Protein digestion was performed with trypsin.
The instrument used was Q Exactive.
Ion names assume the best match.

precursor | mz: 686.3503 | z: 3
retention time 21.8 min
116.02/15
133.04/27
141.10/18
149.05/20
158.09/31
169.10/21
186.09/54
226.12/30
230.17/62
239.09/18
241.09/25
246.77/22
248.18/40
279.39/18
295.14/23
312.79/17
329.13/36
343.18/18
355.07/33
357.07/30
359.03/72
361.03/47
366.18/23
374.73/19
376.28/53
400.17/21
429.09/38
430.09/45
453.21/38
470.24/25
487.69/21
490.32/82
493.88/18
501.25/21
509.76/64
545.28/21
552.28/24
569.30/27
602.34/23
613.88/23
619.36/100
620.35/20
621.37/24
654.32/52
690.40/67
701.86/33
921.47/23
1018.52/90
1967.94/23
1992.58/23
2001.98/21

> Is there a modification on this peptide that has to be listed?
Yes. Mods: carbamidomethylation on C14 and a TMT 6/10/11-plex tag on K18.

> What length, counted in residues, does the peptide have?
The peptide is 18 residues long.

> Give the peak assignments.
376.28 y1 | 490.32 y2 | 619.36 y3 | 690.40 y4 | 921.47 y6 | 1018.52 y7 | 509.76 y7²⁺ | 545.28 y8²⁺ | 186.09 b2 | 470.24 b5 | 569.30 b6 | 602.34 y3-NH3 | 501.25 y7-NH3²⁺ | 453.21 b5-NH3 | 552.28 b6-NH3 | 158.09 a2 | 141.10 AP-CO internal | 169.10 AP internal | 226.12 PQ internal | 329.13 PAC(cam) internal | 133.04 imm C(cam) | 230.17 tag ion

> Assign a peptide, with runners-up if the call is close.
NAGQVVSPQSAPAC(cam)AENK(tmt) [0.99]

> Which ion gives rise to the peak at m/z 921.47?
That peak, m/z 921.47, is y6: the last 6 residues (ACAENK), charge 1+.